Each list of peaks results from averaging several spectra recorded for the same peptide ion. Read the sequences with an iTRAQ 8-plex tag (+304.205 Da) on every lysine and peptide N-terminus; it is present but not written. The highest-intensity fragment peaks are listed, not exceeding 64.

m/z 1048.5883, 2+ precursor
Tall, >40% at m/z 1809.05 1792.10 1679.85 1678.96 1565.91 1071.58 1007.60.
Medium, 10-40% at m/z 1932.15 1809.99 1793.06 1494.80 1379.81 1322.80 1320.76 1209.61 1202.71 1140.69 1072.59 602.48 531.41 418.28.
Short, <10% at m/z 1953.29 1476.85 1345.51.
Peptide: IIAEYIW(ox)IGGSGIDLR (99%)
Modified residues: oxidation on W7
Molecular formula: C90[13C]7H154N23[15N]O27
Intensity explained: 78%
Species: Arabidopsis thaliana
Peak labels: b6 (1007.60) | y15 (1678.96) | y10-18 (1071.58) | b14 (1809.05) | y14 (1565.91) | y15 isotope (1679.85) | b1 (418.28) | b7 (1209.61) | b14 isotope (1809.99) | y11 (1202.71) | y13 (1494.80) | b8 (1322.80) | b2 (531.41) | b3 (602.48) | b9 (1379.81) | y13-18 (1476.85)

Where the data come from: Source organism: Arabidopsis thaliana. The experiment used CID for fragmentation. Expect fragment mass errors of up to 0.5 m/z.